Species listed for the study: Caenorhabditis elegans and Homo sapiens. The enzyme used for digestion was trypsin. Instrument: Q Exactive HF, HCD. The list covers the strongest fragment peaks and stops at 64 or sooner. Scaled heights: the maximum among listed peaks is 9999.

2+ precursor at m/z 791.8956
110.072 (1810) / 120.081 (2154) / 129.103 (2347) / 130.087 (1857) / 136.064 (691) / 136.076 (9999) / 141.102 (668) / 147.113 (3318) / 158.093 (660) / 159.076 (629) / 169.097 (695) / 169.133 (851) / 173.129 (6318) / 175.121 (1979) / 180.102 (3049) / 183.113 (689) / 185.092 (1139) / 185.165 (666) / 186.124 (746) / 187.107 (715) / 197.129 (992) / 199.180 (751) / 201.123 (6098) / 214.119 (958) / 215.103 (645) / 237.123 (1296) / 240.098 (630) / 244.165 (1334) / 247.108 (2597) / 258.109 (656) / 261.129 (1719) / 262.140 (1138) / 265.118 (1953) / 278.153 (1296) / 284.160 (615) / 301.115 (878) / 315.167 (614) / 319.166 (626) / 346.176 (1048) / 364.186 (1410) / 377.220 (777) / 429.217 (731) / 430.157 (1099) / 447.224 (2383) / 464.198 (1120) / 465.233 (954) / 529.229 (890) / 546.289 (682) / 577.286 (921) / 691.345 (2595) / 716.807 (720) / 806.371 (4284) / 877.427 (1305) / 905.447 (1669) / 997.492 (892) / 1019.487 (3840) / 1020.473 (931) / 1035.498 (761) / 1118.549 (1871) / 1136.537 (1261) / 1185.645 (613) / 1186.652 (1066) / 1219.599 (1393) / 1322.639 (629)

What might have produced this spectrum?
{"SLYTVNVN(deam)GQEVMK": "98%"}

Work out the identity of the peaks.
129.103  y1-H2O
130.087  y1-NH3
136.076  immonium Y
147.113  y1
173.129  a2
183.113  b2-H2O
186.124  int(VN-CO)
187.107  int(VN(deam)-CO)
201.123  b2
214.119  int(VN)
215.103  int(VN(deam))
237.123  int(YT-CO)
240.098  int(QE-H2O)
247.108  int(YT-H2O)
258.109  int(QE)
261.129  y2-NH3
265.118  int(YT)
278.153  y2
301.115  int(N(deam)GQ)
315.167  int(TVN)
346.176  b3-H2O
364.186  b3
377.220  y3
430.157  int(N(deam)GQE)
447.224  b4-H2O
465.233  b4
546.289  b5-H2O
691.345  y6
806.371  y7
905.447  y8
1019.487  y9
1118.549  y10
1219.599  y11

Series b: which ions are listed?
b2, b3 and b4.

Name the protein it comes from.
Vitellogenin-1 (vit-1, P55155, Caenorhabditis elegans), residues 257 to 270 (other genes whose proteins hold it: 1).

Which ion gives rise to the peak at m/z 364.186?
m/z 364.186 is identified as b3, representing the first 3 residues (SLY), charge 1+.